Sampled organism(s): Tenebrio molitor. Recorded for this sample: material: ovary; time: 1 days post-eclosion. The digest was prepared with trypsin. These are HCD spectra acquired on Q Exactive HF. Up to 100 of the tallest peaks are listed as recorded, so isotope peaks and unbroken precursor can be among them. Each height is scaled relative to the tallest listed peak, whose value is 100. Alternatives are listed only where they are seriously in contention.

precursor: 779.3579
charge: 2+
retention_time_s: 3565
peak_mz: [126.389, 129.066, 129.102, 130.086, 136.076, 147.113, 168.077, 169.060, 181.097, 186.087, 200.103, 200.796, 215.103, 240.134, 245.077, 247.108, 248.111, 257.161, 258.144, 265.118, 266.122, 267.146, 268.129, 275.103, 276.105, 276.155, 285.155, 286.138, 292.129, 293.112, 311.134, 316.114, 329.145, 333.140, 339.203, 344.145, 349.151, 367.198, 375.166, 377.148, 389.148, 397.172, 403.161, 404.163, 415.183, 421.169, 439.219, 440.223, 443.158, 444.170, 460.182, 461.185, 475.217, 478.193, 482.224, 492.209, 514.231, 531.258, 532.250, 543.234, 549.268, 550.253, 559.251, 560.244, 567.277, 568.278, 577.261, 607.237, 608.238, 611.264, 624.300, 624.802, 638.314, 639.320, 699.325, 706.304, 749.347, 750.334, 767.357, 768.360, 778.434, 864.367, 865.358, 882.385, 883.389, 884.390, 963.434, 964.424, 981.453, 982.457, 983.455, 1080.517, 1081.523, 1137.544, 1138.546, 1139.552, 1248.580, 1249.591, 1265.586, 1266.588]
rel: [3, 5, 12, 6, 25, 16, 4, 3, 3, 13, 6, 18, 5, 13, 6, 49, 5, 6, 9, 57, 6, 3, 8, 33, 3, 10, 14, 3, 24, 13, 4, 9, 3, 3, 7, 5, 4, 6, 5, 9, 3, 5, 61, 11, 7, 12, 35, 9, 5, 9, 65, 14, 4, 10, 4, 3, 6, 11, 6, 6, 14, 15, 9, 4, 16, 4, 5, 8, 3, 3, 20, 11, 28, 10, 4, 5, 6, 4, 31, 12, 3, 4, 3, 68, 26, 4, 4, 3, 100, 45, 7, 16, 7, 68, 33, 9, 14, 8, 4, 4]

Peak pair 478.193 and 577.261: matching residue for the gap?
With a residue mass of 99.068, valine (V) matches the gap of 99.068.

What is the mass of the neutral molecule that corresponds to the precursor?
It comes to 1556.701 Da, via (m/z − 1.00728) × 2.

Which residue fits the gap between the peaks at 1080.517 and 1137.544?
The gap is 57.027, which matches glycine (G), residue mass 57.021.

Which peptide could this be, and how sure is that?
EYQGVVDEAQYEK (confidence 99%)

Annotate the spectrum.
| m/z | ion |
|---|---|
| 147.113 | y1 |
| 276.155 | y2 |
| 439.219 | y3 |
| 567.277 | y4 |
| 638.314 | y5 |
| 767.357 | y6 |
| 882.385 | y7 |
| 981.453 | y8 |
| 1080.517 | y9 |
| 1137.544 | y10 |
| 293.112 | b2 |
| 421.169 | b3 |
| 478.193 | b4 |
| 577.261 | b5 |
| 129.102 | y1-H2O |
| 130.086 | y1-NH3 |
| 258.144 | y2-H2O |
| 549.268 | y4-H2O |
| 550.253 | y4-NH3 |
| 749.347 | y6-H2O |
| 750.334 | y6-NH3 |
| 864.367 | y7-H2O |
| 865.358 | y7-NH3 |
| 963.434 | y8-H2O |
| 964.424 | y8-NH3 |
| 482.224 | y8-H2O++ |
| 532.250 | y9-NH3++ |
| 1248.580 | y11-NH3 |
| 624.300 | y11-H2O++ |
| 275.103 | b2-H2O |
| 403.161 | b3-H2O |
| 460.182 | b4-H2O |
| 559.251 | b5-H2O |
| 265.118 | a2 |
| 186.087 | int(QG) |
| 200.103 | int(AQ) |
| 215.103 | int(VD) |
| 245.077 | int(DE) |
| 285.155 | int(QGV) |
| 292.129 | int(YQ) |
| 311.134 | int(EAQ-H2O) |
| 316.114 | int(DEA) |
| 329.145 | int(EAQ) |
| 344.145 | int(VDE) |
| 349.151 | int(YQG) |
| 415.183 | int(VDEA) |
| 444.170 | int(DEAQ) |
| 492.209 | int(EAQY) |
| 136.076 | Imm-Y |
| 266.122 | a2 iso1 |
| 276.105 | b2-H2O iso1 |
| 404.163 | b3-H2O iso1 |
| 440.223 | y3 iso1 |
| 461.185 | b4-H2O iso1 |
| 568.278 | y4 iso1 |
| 624.802 | y11-H2O++ iso1 |
| 639.320 | y5 iso1 |
| 768.360 | y6 iso1 |
| 883.389 | y7 iso1 |
| 884.390 | y7 iso2 |
| 982.457 | y8 iso1 |
| 983.455 | y8 iso2 |
| 1081.523 | y9 iso1 |
| 1138.546 | y10 iso1 |
| 1139.552 | y10 iso2 |
| 1249.591 | y11-NH3 iso1 |

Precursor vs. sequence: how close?
Taking 779.3570 as the calculated m/z, the error equals +1.1 ppm.

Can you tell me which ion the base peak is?
The peak at m/z 981.453 is y8: the last 8 residues (VDEAQYEK), charge 1+.

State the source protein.
56 kDa early-staged encapsulation-inducing protein (enp-2, Q9Y1W6), residues 119 to 131 (shared; other genes: 1).

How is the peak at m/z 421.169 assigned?
m/z 421.169 is identified as b3, representing the first 3 residues (EYQ), charge 1+.